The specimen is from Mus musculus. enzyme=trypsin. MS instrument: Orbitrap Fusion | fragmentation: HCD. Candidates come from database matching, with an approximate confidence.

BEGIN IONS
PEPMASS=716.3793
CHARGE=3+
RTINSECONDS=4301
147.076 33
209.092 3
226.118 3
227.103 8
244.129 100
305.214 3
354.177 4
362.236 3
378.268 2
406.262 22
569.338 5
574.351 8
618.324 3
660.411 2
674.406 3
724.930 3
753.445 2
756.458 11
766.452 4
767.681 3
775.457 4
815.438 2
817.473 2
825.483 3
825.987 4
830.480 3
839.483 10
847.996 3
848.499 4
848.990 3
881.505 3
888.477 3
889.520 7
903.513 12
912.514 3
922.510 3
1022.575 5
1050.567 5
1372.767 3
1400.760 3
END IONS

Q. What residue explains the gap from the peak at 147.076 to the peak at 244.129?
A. Gap: 97.053 | Match: proline (P) | Residue mass: 97.053

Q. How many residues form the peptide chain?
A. 16 residues.

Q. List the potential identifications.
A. [+304.2071]-TPALS[+79.9663]PQRPLTTQQPQ
P(correct): 0.99

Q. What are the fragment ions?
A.
* 147.076 = y1
* 244.129 = y2
* 406.262 = b1
* 574.351 = b3
* 618.324 = b8 2+
* 888.477 = b13 2+
* 226.118 = y2-H2O
* 227.103 = y2-NH3
* 354.177 = y3-H2O
* 1050.567 = y9-H2O
* 756.458 = b5-H3PO4
* 569.338 = b8-H3PO4 2+
* 674.406 = b10-H3PO4 2+
* 724.930 = b11-H3PO4 2+
* 775.457 = b12-H3PO4 2+
* 839.483 = b13-H3PO4 2+
* 903.513 = b14-H3PO4 2+
* 378.268 = a1
* 305.214 = intact tag

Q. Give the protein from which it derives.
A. Synapsin-2 (Syn2, Q64332), residues 422 to 437.

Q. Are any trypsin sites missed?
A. There are none.

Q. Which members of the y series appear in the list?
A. y1 and y2.

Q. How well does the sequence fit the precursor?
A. Taking 716.3776 as the calculated m/z, the error equals +2.4 ppm.